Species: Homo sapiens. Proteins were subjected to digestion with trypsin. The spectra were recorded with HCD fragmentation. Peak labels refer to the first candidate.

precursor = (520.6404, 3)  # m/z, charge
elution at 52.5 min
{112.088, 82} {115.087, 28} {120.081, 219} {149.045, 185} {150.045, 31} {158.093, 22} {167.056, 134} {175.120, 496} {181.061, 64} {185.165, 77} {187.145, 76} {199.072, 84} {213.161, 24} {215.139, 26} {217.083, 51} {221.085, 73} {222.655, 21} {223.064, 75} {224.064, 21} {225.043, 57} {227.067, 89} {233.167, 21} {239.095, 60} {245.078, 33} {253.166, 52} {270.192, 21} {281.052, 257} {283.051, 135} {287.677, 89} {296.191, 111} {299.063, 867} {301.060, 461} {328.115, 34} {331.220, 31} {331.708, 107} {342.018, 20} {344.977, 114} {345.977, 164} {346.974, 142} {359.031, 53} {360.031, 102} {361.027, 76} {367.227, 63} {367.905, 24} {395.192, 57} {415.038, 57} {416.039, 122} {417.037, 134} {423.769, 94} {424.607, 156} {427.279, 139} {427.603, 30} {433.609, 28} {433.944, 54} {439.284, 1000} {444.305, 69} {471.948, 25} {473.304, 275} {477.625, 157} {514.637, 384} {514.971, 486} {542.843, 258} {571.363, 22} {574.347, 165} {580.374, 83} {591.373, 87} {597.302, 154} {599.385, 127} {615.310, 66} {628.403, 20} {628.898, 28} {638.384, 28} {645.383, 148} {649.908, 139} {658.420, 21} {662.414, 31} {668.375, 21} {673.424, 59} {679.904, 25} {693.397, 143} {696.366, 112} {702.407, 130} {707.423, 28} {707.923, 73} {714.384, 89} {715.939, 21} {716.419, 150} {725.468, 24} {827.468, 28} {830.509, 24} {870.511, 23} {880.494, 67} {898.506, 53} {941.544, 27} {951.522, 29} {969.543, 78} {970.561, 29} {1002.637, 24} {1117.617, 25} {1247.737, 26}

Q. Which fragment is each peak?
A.
ion	m/z
y11^3	439.284
y1	175.120
precursor-NH3^3	514.971
precursor-H2O^3	514.637
y8^2	473.304
y9-NH3^2	542.843
immonium F	120.081
y4-NH3	574.347
y12^3	477.625
b5-H2O	597.302
y6-NH3	716.419
y5-NH3	645.383
b12^2	693.397
y3-NH3	427.279
y11-NH3^2	649.908
y10-NH3^2	599.385
b6-H2O	696.366
y4^2	296.191
y5^2	331.708
y7^2	423.769
b6	714.384
b2-H2O	227.067
y4-NH3^2	287.677
y4	591.373
immonium R-NH3	112.088
b9	969.543
internal VL-CO	185.165
internal TL-CO	187.145
y3	444.305
b8-H2O	880.494
b5	615.310
y6^2	367.227
b8	898.506
a2	217.083
b3-H2O	328.115
b2	245.078
y5	662.414
y2	331.220
b9-H2O	951.522
y12-NH3^2	707.423
b7	827.468
a9	941.544
internal TL	215.139
internal VL	213.161
a8	870.511
y1-NH3	158.093
internal LR	270.192
y3^2	222.655
y12^2	715.939
y11^2	658.420

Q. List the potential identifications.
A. EDTLRVLAAFLRR
Est. probability: 0.99
Other contenders: none found